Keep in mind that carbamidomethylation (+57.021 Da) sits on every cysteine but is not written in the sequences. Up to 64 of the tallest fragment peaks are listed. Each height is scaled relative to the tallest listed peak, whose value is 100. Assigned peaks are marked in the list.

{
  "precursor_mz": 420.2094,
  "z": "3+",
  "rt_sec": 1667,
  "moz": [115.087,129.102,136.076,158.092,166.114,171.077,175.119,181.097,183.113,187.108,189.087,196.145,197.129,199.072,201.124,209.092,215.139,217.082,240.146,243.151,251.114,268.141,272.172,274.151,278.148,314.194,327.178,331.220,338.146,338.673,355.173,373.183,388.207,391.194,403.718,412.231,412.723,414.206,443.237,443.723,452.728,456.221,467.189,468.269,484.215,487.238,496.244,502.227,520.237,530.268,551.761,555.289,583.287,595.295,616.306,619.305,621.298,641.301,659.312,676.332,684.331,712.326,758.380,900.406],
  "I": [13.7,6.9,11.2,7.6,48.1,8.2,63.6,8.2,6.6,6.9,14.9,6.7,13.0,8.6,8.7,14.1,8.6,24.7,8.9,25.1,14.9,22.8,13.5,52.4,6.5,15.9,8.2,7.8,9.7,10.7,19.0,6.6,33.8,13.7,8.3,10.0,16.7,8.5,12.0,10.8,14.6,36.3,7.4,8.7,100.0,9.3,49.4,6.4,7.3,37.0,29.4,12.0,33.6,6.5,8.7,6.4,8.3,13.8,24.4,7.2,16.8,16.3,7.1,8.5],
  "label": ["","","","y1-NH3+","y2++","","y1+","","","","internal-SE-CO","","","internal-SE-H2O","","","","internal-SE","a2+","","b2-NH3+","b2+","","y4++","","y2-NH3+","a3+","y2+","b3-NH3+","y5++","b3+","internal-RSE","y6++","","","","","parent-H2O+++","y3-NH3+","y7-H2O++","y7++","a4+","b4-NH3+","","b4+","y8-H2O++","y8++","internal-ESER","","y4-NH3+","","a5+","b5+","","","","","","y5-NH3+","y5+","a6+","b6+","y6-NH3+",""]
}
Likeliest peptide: [Gln->pyro-Glu]-QRSEVESERR
Est. probability: 99%
Alternative assignments: none
Molecular formula: C49H83N19O20
Calculated mass: 1257.6062 Da
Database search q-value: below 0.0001
Protein match: Peptide chain release factor 1 (prfA, Q8R5W0)
Protein's organism: Fusobacterium nucleatum
Neutral mass: 1257.606 Da

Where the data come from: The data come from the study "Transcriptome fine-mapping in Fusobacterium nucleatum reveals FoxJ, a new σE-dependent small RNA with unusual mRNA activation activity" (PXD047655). Sampled organism(s): Fusobacterium nucleatum subsp. nucleatum ATCC 23726. The sample: strain: ATCC 23726; material: cells; genome: NZ_CP028109.1. Enzyme: trypsin. Measured on Orbitrap Fusion (HCD).